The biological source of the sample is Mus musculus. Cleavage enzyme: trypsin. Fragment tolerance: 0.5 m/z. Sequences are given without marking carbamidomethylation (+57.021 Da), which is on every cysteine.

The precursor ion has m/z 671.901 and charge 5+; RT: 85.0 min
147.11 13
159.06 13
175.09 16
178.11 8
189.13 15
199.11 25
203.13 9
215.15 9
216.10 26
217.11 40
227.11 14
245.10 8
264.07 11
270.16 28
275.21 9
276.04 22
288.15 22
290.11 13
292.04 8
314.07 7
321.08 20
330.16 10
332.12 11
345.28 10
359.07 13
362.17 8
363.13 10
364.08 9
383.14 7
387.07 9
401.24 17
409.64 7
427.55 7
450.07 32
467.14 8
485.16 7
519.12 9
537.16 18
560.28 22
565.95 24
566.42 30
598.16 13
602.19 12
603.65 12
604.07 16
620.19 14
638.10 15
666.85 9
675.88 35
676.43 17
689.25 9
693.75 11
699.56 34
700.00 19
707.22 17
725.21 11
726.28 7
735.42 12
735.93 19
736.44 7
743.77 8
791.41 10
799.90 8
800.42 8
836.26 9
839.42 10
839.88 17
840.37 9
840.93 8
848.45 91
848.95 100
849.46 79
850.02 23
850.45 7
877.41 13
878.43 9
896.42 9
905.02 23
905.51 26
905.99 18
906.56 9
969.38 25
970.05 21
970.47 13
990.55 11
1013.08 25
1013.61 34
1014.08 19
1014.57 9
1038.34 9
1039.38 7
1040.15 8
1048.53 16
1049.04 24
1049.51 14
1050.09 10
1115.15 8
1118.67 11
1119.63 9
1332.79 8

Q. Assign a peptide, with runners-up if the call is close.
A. CCESTSEDCMASELPEHTIKICQNLSKK [secure]

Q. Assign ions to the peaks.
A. 848.95 = y14++, 675.88 = y17+++, 699.56 = y18+++, 450.07 = b3, 969.38 = b8, 905.02 = y15++, 321.08 = b2, 537.16 = b4, 707.22 = b6-H2O, 1048.53 = y18++, 638.10 = b5, 620.19 = b5-H2O, 147.11 = y1, 877.41 = y7, 725.21 = b6, 990.55 = y8, 1118.67 = y9, 878.43 = y7 isotope, 836.26 = b7-H2O, 519.12 = b4-H2O, 275.21 = y2, 362.17 = y3, 1332.79 = y11, 800.42 = y13++, 427.55 = b7++, 726.28 = b6 isotope, 485.16 = b8++

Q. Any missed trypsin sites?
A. 2 skipped, after K20 and K27.